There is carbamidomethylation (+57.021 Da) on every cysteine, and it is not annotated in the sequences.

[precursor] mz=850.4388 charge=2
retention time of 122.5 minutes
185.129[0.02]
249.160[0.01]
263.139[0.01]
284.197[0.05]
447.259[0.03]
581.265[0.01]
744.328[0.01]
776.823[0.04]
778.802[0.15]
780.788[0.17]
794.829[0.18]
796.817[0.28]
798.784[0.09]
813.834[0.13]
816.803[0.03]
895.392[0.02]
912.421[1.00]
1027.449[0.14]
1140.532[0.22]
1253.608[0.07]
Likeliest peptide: ALVYIIDPAYGYGER
Probability: 99%
Elemental formula: C80H118N18O23
Calculated monoisotopic mass: 1698.8617 Da
Explained intensity: 59%
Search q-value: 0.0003
Observed mass: 1698.863 Da
Fragment ions: b(2) (185.129), internal VY (263.139), b(3) (284.197), b(4) (447.259), y(5) (581.265), y(6) (744.328), y(8)-NH3 (895.392), y(8) (912.421), y(9) (1027.449), y(10) (1140.532), y(11) (1253.608)

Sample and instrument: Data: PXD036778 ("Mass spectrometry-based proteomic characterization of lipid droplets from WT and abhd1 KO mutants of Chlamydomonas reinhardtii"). The sample material stems from Chlamydomonas reinhardtii. Cleavage enzyme: trypsin. Acquired on Q Exactive HF.